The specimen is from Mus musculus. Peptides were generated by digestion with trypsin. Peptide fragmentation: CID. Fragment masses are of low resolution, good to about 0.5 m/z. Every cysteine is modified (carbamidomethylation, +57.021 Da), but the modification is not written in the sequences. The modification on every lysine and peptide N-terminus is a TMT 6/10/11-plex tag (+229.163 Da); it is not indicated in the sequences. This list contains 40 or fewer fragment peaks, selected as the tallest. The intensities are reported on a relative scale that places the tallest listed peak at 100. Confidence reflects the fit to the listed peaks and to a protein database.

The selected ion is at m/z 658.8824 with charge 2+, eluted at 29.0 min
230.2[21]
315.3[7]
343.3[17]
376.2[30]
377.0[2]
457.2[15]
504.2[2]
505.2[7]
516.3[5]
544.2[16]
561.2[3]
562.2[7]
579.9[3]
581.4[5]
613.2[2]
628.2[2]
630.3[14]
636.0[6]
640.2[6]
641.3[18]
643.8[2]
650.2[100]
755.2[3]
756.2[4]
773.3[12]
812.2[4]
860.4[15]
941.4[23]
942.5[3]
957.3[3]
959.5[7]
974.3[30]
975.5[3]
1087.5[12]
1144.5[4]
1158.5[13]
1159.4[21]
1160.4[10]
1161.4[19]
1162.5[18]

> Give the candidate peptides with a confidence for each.
LNSNPGEK
Match probability: 98%

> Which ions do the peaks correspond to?
m/z 376.2: y1 +K
m/z 505.2: y2 +E
m/z 562.2: y3 +G
m/z 773.3: y5 +NP
m/z 860.4: y6 +S
m/z 974.3: y7 +N
m/z 343.3: b1 +L
m/z 457.2: b2 +N
m/z 544.2: b3 +S
m/z 812.2: b6 +NPG
m/z 941.4: b7 +E
m/z 756.2: y5-NH3
m/z 957.3: y7-NH3
m/z 640.2: b4-H2O
m/z 315.3: a1
m/z 516.3: a3
m/z 630.3: a4
m/z 641.3: y4-H2O or b4-NH3
m/z 650.2: prec-H2O^2
m/z 942.5: b7 13C
m/z 975.5: y7 13C

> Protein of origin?
Neuronal vesicle trafficking-associated protein 2 (Nsg2, P47759), residues 4 to 11.

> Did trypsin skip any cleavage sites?
No, none.

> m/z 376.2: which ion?
The peak at m/z 376.2 is the ion y1, which here means the last residue (K), charge 1+.